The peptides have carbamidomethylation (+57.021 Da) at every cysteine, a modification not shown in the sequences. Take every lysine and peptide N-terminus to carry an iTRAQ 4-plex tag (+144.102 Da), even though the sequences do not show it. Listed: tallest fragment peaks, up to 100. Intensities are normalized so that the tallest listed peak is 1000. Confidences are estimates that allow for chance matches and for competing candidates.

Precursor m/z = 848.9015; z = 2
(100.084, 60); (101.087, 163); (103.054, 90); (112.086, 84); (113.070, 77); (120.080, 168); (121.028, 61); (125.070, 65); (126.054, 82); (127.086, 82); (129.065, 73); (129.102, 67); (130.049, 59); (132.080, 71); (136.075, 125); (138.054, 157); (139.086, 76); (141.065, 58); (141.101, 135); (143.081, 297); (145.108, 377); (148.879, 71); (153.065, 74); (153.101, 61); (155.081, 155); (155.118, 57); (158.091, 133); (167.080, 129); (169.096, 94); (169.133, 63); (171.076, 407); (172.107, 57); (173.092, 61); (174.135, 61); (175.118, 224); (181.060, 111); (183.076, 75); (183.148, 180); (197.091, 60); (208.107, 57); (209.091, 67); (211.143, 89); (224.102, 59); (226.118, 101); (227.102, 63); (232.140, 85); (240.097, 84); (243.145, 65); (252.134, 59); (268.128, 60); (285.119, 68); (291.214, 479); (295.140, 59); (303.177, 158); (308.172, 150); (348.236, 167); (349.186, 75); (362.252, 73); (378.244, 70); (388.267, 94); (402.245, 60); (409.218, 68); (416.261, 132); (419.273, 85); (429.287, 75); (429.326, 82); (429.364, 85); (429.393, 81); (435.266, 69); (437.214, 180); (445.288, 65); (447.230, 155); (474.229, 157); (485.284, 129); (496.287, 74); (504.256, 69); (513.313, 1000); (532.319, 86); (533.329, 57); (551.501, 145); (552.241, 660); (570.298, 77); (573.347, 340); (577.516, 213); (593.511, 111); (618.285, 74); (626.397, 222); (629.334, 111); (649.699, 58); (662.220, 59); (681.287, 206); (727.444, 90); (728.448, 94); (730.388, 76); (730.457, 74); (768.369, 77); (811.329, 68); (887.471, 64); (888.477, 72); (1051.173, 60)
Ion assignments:
y1+ +R 175.118
y2+ +G 232.140
y3+ +A 303.177
y4+ +I 416.261
y5+ +P 513.313
y6+ +L 626.397
y7+ +T 727.444
y8+ +C 887.471
b1+ +Y 308.172
b2+ +E 437.214
b3+ +D 552.241
b4+ +E 681.287
y1-NH3+ 158.091
y5-NH3+ 496.287
a2+ 409.218
imm. R-NH3 112.086
imm. Y 136.075
intact tag 145.108
y8+ iso1 888.477
First choice: YEDEECTLPIAGR 99%
Modified residues: only the fixed ones
Mass error: -0.7 ppm
Intensity explained: 33%
Cleavages seen: 12 of 12
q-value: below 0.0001
Protein: Fibrillin-1 (FBN1, P35555)
Observed mass: 1695.788 Da

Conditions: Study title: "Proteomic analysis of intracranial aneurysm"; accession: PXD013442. Sample source (organism): Homo sapiens. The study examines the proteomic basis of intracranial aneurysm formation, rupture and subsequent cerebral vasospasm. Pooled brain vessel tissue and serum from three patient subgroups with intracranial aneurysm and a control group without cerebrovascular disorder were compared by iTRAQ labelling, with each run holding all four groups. Experimental condition: material: brain vessel tissue; groups in itraq mix: control and three intracranial aneurysm subgroups (pooled). Digestion of the proteins employed trypsin. Peptides were fragmented with HCD and the spectra were recorded on LTQ Orbitrap.